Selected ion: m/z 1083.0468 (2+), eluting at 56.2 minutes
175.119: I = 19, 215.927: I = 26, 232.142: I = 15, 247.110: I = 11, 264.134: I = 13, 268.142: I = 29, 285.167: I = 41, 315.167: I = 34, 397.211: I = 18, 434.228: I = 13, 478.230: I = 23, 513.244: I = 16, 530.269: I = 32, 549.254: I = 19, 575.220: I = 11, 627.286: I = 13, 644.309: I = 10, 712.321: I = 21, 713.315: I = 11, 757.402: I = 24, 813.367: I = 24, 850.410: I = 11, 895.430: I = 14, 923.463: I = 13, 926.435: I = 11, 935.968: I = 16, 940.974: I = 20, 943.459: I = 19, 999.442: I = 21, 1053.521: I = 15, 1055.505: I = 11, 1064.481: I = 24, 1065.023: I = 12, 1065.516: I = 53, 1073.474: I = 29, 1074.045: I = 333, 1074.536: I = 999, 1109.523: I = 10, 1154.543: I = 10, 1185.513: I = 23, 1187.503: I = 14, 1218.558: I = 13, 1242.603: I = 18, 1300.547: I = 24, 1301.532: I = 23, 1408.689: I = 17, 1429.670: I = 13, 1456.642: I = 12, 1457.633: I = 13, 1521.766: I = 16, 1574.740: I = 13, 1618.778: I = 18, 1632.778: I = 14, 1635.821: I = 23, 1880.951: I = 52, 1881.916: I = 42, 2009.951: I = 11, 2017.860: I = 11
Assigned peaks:
175.119,y1
232.142,y2
268.142,b2-NH3
285.167,b2
513.244,y5-NH3
530.269,y5
627.286,y6-NH3
644.309,y6
757.402,y7
923.463,b8
926.435,y9-NH3
940.974,y17^2+
943.459,y9
1074.045,precursor-H2O^2+
1074.536,precursor-NH3^2+
1242.603,y11
1408.689,b12
1521.766,b13
1618.778,b14-NH3
1635.821,b14
1880.951,y17
Candidate sequences:
1. QRPGQGLE(cam)WIGEINPSNGR | 35%
Observed mass: 2164.079 Da

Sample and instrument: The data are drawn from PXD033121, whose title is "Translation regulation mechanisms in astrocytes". The specimen is from Mus musculus. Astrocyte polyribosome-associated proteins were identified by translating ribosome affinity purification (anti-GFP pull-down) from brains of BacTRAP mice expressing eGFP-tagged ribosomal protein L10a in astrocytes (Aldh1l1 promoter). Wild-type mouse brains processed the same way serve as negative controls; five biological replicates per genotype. Proteins were digested with trypsin. Instrument = Q Exactive HF; fragmentation = HCD.